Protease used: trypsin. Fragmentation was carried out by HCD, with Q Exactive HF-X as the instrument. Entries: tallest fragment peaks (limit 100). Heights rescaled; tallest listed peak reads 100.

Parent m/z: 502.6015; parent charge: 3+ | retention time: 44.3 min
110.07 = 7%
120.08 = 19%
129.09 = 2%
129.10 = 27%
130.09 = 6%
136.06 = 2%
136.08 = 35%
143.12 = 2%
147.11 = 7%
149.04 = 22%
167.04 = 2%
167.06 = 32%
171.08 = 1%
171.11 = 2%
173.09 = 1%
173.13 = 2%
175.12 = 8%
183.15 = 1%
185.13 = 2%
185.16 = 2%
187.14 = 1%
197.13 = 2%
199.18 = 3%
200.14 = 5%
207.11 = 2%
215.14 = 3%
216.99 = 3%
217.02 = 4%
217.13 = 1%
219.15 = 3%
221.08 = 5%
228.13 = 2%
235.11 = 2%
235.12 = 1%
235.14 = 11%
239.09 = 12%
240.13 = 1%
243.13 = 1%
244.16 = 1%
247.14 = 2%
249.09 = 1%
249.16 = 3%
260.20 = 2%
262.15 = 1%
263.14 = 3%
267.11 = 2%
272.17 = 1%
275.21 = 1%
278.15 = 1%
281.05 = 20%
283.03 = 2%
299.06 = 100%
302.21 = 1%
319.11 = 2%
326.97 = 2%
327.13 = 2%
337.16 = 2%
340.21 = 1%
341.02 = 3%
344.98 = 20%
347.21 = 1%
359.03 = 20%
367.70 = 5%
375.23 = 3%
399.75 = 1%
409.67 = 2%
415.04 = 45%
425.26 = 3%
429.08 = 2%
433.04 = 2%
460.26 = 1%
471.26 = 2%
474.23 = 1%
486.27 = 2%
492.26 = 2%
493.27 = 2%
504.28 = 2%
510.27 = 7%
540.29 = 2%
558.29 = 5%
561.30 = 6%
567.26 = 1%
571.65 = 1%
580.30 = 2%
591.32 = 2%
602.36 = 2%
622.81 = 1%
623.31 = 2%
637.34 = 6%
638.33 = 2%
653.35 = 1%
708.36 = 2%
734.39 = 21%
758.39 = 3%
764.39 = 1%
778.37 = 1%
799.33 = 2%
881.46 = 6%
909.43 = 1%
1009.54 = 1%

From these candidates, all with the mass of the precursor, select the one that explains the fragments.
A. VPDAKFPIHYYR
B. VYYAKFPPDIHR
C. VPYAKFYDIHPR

B = VYYAKFPPDIHR.

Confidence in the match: very strong
Peak annotations:
y(1)	175.12
y(3)	425.26
y(4)	540.29
y(5)	637.34
y(6)	734.39
y(6)(2+)	367.70
y(7)	881.46
y(8)	1009.54
b(2)	263.14
a(2)	235.14
AKF internal	347.21
YAKF internal	510.27
imm(H)	110.07
imm(F)	120.08
imm(Y)	136.08